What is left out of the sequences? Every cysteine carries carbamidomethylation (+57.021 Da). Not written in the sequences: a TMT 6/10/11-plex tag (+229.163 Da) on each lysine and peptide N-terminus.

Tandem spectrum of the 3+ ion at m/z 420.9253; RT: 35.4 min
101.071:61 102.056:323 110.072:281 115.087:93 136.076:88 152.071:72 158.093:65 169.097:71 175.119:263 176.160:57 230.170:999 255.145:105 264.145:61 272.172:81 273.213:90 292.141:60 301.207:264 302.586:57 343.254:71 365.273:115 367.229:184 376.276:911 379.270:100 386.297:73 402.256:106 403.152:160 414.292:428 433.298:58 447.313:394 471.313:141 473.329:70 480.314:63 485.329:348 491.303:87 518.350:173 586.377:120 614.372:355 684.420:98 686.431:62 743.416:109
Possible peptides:
1. ALAEEAAK - very high
Mods: only the fixed ones; Formula: C50[13C]8H99N11[15N]2O17; Precursor mass error: +3.9 ppm; Share of listed intensity explained: 63%; Bonds covered: 7 of 7; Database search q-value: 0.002; From protein: Laminin subunit gamma-1 (Lamc1, P02468); Residues: 1345-1352; Organism: Mus musculus; Order not fixed by the main ion series: none
Matched peaks:
101.071 61 none
102.056 323 immonium E
110.072 281 none
115.087 93 none
136.076 88 none
152.071 72 none
158.093 65 none
169.097 71 none
175.119 263 none
176.160 57 none
230.170 999 cleaved tag
255.145 105 none
264.145 61 none
272.172 81 none
273.213 90 a1
292.141 60 none
301.207 264 b1
302.586 57 none
343.254 71 none
365.273 115 none
367.229 184 none
376.276 911 y1
379.270 100 none
386.297 73 a2
402.256 106 none
403.152 160 none
414.292 428 b2
433.298 58 none
447.313 394 y2
471.313 141 none
473.329 70 none
480.314 63 none
485.329 348 b3
491.303 87 none
518.350 173 y3
586.377 120 a4
614.372 355 b4
684.420 98 none
686.431 62 none
743.416 109 b5

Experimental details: Source species: Mus musculus. The sample: material: skeletal muscle. The digesting enzyme was trypsin. Recorded on Q Exactive HF.